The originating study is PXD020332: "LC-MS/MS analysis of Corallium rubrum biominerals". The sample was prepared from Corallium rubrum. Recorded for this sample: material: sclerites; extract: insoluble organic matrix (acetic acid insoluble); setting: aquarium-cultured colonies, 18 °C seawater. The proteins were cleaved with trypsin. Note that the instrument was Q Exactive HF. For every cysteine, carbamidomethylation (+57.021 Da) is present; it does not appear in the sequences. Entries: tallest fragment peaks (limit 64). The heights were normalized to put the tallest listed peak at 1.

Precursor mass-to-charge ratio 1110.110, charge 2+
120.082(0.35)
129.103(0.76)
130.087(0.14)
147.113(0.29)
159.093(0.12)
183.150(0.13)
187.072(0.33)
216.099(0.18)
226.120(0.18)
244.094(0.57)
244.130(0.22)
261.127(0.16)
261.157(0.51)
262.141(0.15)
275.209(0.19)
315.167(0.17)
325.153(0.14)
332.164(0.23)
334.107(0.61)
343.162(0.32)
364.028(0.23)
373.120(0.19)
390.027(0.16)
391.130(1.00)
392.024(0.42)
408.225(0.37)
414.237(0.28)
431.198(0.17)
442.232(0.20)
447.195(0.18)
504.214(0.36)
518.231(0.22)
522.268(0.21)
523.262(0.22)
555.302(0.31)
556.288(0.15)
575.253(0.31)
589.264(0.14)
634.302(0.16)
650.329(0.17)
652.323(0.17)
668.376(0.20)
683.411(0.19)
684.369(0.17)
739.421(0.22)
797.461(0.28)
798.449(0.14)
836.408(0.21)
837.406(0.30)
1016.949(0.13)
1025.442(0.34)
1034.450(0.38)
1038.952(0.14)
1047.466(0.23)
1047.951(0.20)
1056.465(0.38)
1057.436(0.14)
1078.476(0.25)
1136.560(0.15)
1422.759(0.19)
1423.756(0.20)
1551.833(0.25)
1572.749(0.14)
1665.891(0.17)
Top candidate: KVGQ[+0.9840]GVINPLSSEAVALFFNK
Estimated probability: 85%
Molecular formula: C102H163N25O30
Monoisotopic mass: 2218.1998 Da
Bonds covered: 9 of 20
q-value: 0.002
Source protein: Scleritin (I1VRM5)
Order not shown by the fragments: K1-Q4, G5-I7, P9-V15
Annotation:
y1	147.113
y2	261.157
y3	408.225
y4	555.302
y5	668.376
y6	739.421
y13	1422.759
b4	414.237
b7	683.411
b8	797.461
b16	1551.833
y1-18	129.103
y1-17	130.087
y2-17	244.130
int GQ[+0.9840]G	244.094
int VGQ[+0.9840]G	343.162
imm. F	120.082
y13 iso1	1423.756